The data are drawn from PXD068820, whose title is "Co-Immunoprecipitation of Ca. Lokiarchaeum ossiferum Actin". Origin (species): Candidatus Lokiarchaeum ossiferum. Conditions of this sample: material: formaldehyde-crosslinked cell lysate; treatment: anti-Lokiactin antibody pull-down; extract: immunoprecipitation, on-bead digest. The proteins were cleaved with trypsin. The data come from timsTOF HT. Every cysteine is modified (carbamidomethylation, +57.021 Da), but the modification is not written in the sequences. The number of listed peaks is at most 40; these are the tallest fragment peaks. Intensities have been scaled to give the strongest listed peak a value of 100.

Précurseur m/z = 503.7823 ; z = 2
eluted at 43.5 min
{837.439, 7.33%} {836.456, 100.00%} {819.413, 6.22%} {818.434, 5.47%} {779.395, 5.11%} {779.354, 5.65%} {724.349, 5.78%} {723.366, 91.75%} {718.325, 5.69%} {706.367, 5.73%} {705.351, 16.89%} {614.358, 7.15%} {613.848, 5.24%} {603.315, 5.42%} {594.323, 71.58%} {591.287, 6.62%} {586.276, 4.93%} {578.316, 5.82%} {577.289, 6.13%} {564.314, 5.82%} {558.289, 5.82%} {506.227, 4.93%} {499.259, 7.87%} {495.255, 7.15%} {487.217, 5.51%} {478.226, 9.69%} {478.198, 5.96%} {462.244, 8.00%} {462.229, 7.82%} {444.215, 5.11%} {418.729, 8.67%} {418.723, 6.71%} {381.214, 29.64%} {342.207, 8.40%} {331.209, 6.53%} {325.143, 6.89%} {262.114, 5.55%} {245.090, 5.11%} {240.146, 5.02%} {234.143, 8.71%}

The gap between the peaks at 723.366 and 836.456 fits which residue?
That is a gap of 113.090, so it matches leucine or isoleucine (L/I) (residue mass 113.084).

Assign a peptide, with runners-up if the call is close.
GILEVNFSK (99%)

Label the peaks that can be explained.
y2 +SK 234.143
y3 +F 381.214
y4 +N 495.255
y5 +V 594.323
y6 +E 723.366
y7 +L 836.456
y7++ 418.729
y4-NH3 478.226
y5-NH3 577.289
y6-H2O 705.351
y7-H2O 818.434
y7-NH3 819.413